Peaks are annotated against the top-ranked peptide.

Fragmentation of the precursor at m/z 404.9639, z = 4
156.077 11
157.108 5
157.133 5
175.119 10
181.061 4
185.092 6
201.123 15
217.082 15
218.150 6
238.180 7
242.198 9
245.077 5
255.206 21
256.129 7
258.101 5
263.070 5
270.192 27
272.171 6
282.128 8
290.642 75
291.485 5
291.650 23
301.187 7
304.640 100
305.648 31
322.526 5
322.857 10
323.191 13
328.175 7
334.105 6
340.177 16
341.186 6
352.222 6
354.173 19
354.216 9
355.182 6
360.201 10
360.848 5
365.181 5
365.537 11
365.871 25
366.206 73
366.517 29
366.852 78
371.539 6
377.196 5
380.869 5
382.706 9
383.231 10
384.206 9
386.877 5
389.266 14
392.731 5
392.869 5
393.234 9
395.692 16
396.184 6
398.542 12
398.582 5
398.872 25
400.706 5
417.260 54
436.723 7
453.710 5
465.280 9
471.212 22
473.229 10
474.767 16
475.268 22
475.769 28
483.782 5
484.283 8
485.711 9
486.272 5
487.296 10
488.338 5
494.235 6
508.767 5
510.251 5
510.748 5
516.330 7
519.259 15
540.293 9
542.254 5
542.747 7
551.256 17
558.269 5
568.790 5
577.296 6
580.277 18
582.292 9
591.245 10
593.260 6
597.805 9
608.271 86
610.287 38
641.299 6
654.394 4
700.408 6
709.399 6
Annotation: 218.150 = y2; 365.181 = y3; 436.723 = y7++; 291.485 = y7+++; 494.235 = y8++; 551.256 = y9++; 270.192 = b2; 417.260 = b3; 516.330 = b4; 508.767 = b8++; 577.296 = b9++; 201.123 = y2-NH3; 301.187 = y3-CH4SO; 519.259 = y9-CH4SO++; 542.254 = y9-H2O++; 542.747 = y9-NH3++; 242.198 = a2; 389.266 = a3; 488.338 = a4; 400.706 = prec-NH3++++
First choice: RIFVNDDRHVM[+15.9949]AK [90%]
PTMs: oxidation on M11
Molecular formula: C69H113N23O20S
Monoisotopic mass: 1615.8253 Da
Error: +0.7 ppm
Intensity explained: 16%
Bond coverage: 9 of 12
Taxon: Homo sapiens
Measured neutral mass: 1615.826 Da
Stretches of unproven order: R1-I2, D7-R8, A12-K13

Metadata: Sample: Homo sapiens. Experimental condition: strain: LP-1; material: cell line MHC class I immunopeptides; extract: sequential acetonitrile elution (mix). Was there a digestion step? No, the peptides were measured without protease treatment. Instrument: Q Exactive (fragmentation by HCD).